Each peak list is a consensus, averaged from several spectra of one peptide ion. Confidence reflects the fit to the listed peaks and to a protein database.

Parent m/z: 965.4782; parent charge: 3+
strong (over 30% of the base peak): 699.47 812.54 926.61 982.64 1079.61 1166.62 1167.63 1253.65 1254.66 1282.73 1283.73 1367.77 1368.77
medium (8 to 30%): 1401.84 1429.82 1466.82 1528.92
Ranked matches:
- RDEAINLLGADNFVISSDTQQMESLK: 90%
Mods: none | Monoisotopic mass: 2893.4128 Da | Intensity explained: 76% | Bonds covered: 9 of 25
Labelled peaks: {"1079.61": "y9", "1166.62": "y10", "1253.65": "y11", "699.47": "b6", "812.54": "b7", "982.64": "b9", "1282.73": "b12", "1429.82": "b13", "1528.92": "b14", "1401.84": "a13", "1167.63": "y10 iso1", "1254.66": "y11 iso1", "1283.73": "b12 iso1"}

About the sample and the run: The sample material stems from Zea mays. These are HCD spectra. Fragments were measured at unit resolution, so match them within 0.5 m/z.